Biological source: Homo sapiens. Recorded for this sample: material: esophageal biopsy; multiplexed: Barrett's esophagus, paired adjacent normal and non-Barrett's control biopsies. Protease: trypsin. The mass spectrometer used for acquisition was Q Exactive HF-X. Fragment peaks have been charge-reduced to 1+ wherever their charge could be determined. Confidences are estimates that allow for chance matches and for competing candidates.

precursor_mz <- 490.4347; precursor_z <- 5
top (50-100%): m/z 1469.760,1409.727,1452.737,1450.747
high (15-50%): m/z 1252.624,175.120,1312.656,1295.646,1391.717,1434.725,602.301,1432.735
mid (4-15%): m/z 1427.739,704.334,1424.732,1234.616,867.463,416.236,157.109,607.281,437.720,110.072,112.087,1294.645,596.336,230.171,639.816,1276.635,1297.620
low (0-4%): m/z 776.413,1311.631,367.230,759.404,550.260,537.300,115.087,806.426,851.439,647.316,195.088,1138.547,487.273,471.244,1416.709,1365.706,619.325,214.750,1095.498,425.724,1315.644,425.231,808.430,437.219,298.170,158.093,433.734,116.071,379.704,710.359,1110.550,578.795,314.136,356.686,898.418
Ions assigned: 175.120 = y1; 550.260 = y6; 607.281 = y7; 704.334 = y8; 898.418 = y10; 367.230 = b1; 157.109 = y1-H2O; 158.093 = y1-NH3; 537.300 = b3-H2O; 110.072 = H immonium; 112.087 = R-NH3 immonium; 230.171 = intact tag
Peptide: (tmt)-HSTSQEGQDTIHGHPGSSSGGR
Assignment confidence: probable
Mods: a TMT 6/10/11-plex tag on the N-terminus; Molecular formula: C95[13C]4H155N34[15N]O38; Calculated mass: 2447.1377 Da; Mass error: -0.2 ppm; Matched intensity: 11%; Cleavages seen: 6 of 21; Source protein: Filaggrin (FLG, P20930); Species: Homo sapiens; Neutral mass: 2447.137 Da; Residues whose order the peaks leave open: S2-H12, G13-H14, S17-G21